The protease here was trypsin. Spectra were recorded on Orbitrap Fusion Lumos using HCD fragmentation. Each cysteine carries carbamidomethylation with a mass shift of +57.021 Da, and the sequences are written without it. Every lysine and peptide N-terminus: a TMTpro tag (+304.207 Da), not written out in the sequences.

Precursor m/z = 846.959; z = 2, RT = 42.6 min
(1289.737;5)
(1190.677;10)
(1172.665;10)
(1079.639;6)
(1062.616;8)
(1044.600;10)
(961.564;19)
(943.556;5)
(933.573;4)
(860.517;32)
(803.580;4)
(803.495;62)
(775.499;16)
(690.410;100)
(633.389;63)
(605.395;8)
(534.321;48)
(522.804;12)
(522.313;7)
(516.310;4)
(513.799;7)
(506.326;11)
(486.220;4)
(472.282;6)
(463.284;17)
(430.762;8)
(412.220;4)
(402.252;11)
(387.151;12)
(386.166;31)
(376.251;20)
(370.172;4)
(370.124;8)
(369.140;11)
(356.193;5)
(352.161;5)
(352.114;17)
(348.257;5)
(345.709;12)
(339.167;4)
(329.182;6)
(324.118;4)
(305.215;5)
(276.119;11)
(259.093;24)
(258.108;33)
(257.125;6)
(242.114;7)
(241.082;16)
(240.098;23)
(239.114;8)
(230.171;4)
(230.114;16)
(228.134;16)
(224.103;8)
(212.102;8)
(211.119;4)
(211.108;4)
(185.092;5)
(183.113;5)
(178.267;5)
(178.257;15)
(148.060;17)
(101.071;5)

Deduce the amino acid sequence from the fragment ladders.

The 2+ precursor ion, m/z 846.959, has neutral mass 1691.903 Da.

The b series is read from the N-terminus and starts from a proton (1.007):
b1 376.251: +375.244 = A with the terminal +304.21
b2 463.284: +87.033 = S
b3 534.321: +71.037 = A
b4 633.389: +99.068 = V
b5 690.410: +57.021 = G
b6 803.495: +113.085 = L/I
b7 860.517: +57.022 = G
b8 961.564: +101.047 = T
b9 1062.616: +101.052 = T
b10 1190.677: +128.061 = Q
b11 1289.737: +99.060 = V
What is left from the last b ion to MH+ less water: 385.16 = an unresolved gap

These singly charged ions give only part of the sequence: ASAVGLGTTQV<gap 385.16>. L is written for L/I.

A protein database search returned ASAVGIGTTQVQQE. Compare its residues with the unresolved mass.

The gap of 385.16 is QQE, calculated 385.160.
The whole peptide comes to 1691.901 Da, against 1691.903 measured.

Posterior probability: 99%
Annotation: 101.071 [immonium Q], 148.060 [y1], 212.102 [internal TQ-H2O], 228.134 [internal QV], 230.114 [internal TQ], 257.125 [internal QQ], 258.108 [y2-H2O], 259.093 [y2-NH3], 276.119 [y2], 305.215 [intact tag], 329.182 [internal TQV], 348.257 [a1], 356.193 [internal QVQ], 376.251 [b1], 386.166 [y3-H2O], 387.151 [y3-NH3], 463.284 [b2], 486.220 [y4-NH3], 506.326 [a3], 516.310 [b3-H2O], 534.321 [b3], 605.395 [a4], 633.389 [b4], 690.410 [b5], 775.499 [a6], 803.495 [b6], 860.517 [b7], 933.573 [a8], 943.556 [b8-H2O], 961.564 [b8], 1044.600 [b9-H2O], 1062.616 [b9], 1172.665 [b10-H2O], 1190.677 [b10], 1289.737 [b11]